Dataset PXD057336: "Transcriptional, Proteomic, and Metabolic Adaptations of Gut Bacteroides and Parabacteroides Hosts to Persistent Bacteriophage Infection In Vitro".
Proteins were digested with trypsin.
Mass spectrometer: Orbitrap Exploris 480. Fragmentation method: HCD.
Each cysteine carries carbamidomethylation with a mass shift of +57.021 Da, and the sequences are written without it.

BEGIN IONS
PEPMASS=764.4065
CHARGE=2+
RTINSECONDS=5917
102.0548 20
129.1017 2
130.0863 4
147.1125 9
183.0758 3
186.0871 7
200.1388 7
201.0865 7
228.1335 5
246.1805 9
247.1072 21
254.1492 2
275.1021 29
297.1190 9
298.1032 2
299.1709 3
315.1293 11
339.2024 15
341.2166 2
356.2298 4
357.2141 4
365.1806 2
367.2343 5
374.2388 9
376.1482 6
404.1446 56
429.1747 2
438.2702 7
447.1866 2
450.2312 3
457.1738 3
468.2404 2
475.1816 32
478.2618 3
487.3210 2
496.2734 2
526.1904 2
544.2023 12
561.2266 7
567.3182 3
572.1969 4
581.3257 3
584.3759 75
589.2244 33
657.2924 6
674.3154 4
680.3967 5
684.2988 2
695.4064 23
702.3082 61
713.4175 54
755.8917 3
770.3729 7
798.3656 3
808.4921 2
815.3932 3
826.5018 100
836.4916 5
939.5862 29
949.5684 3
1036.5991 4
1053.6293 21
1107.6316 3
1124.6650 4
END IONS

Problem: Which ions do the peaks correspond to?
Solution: y1 at 147.1125; y2 at 246.1805; y3 at 374.2388; y4 at 487.3210; y5 at 584.3759; y6 at 713.4175; y6²⁺ at 357.2141; y7 at 826.5018; y8 at 939.5862; y9 at 1053.6293; y10 at 1124.6650; b2 at 275.1021; b3 at 404.1446; b4 at 475.1816; b5 at 589.2244; b6 at 702.3082; b7 at 815.3932; y1-H2O at 129.1017; y1-NH3 at 130.0863; y3-H2O at 356.2298; y6-H2O at 695.4064; y7-H2O at 808.4921; y9-NH3 at 1036.5991; y10-NH3 at 1107.6316; b4-H2O at 457.1738; b5-NH3 at 572.1969; b6-H2O at 684.2988; b7-NH3 at 798.3656; a2 at 247.1072; a3 at 376.1482; a4 at 447.1866; a5 at 561.2266; a6 at 674.3154; parent-NH3²⁺ at 755.8917; int. EA-H2O at 183.0758; int. AN at 186.0871; int. NI-CO at 200.1388; int. EA at 201.0865; int. NI at 228.1335; int. EAN-H2O at 297.1190; int. ANI at 299.1709; int. EAN at 315.1293; int. PLQ at 339.2024; int. NII at 341.2166; int. PLQV at 438.2702; imm. E at 102.0548

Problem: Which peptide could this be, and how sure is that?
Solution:
* (-17.03)-QYEANIIEPLQVK	0.99

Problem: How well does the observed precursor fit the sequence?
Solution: The theoretical value, m/z 764.4063, yields a relative error of +0.3 ppm.

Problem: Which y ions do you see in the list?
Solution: y1, y2, y3, y4, y5, y6, y7, y8, y9 and y10.

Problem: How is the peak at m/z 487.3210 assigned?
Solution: The identity of the m/z 487.3210 peak is y4: the last 4 residues (LQVK), charge 1+.